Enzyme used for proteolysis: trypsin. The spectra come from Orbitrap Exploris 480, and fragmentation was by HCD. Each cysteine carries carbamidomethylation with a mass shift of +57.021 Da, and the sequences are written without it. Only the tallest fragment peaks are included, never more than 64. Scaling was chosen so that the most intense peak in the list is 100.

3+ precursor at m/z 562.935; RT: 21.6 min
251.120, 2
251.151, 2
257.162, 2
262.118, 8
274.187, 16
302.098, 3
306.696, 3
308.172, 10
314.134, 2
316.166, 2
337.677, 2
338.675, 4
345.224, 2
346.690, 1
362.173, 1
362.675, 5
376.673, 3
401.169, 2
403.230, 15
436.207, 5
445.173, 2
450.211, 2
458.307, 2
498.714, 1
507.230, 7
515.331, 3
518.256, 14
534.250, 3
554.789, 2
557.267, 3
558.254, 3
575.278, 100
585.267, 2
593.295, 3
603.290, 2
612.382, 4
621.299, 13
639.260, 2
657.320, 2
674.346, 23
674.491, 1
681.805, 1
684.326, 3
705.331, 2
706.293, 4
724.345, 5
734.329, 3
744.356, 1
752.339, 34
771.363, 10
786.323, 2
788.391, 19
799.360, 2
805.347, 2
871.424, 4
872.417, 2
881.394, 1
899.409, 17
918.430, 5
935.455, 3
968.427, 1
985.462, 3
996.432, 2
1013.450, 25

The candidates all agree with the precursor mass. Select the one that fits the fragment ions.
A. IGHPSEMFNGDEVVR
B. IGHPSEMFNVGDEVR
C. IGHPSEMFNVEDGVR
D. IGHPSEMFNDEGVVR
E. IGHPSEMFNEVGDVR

Answer: B, IGHPSEMFNVGDEVR. The matched b and y ions number 13 for A, 16 for B, 14 for C, 13 for D and 13 for E.

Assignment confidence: 99%
Peak labels: {"y_5": 575.278, "b_7": 752.339, "b_9": 1013.450, "y_6": 674.346, "y_7": 788.391, "b_8": 899.409, "y_2": 274.187, "y_3": 403.230, "y_4": 518.256, "b_6": 621.299, "b_3": 308.172, "y_7-NH3": 771.363, "internal-FN": 262.118, "b_9²⁺": 507.230, "y_8-NH3": 918.430, "a_7": 724.345, "b_7²⁺": 376.673, "b_7-H2O": 734.329, "y_8": 935.455, "internal-GDE": 302.098, "a_9": 985.462, "y_5-NH3": 558.254, "b_6-H2O": 603.290, "y_6²⁺": 337.677, "internal-PSEM": 445.173, "b_9-NH3": 996.432, "internal-PSE": 314.134, "y_6-NH3": 657.320, "y_4-NH3²⁺": 251.120, "b_8²⁺": 450.211, "y_2-NH3": 257.162, "internal-VGDE": 401.169, "y_12-NH3²⁺": 681.805, "b_8-H2O": 881.394, "b_9-NH3²⁺": 498.714}